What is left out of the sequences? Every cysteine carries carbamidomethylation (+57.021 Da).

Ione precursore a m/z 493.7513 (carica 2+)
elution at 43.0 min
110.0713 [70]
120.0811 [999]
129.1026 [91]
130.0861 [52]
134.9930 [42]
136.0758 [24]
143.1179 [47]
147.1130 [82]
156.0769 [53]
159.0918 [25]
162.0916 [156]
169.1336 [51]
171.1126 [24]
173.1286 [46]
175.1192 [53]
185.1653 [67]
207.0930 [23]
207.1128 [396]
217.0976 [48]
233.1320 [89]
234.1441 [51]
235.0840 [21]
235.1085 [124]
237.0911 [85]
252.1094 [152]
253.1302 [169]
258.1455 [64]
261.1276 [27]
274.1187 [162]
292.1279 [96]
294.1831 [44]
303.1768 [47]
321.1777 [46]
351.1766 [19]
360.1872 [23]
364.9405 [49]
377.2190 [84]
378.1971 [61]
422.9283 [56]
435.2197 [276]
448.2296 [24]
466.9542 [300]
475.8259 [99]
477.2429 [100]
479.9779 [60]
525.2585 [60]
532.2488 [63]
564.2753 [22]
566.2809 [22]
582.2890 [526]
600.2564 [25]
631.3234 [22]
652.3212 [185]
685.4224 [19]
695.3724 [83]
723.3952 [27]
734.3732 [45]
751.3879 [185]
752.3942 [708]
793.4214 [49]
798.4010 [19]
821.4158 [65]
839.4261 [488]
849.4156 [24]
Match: FSGLFGGSSK
Match confidence: 0.99
Error: +1.2 ppm
Bond coverage: 9 of 9
Protein's organism: Homo sapiens
Measured neutral mass: 985.488 Da
Matched peaks: 120.08 -> imm. F, 129.10 -> y1-H2O, 130.09 -> y1-NH3, 143.12 -> internal-GL-CO, 147.11 -> y1, 171.11 -> internal-GL, 207.11 -> a2, 217.10 -> b2-H2O, 234.14 -> y2, 235.11 -> b2, 258.15 -> internal-SGL, 274.12 -> b3-H2O, 292.13 -> b3, 321.18 -> y3, 360.19 -> y4-H2O, 378.20 -> y4, 435.22 -> y5, 564.28 -> y6-H2O, 582.29 -> y6, 695.37 -> y7, 752.39 -> y8, 821.42 -> y9-H2O, 839.43 -> y9

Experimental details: Species sampled: Homo sapiens. Which fragmentation method? HCD.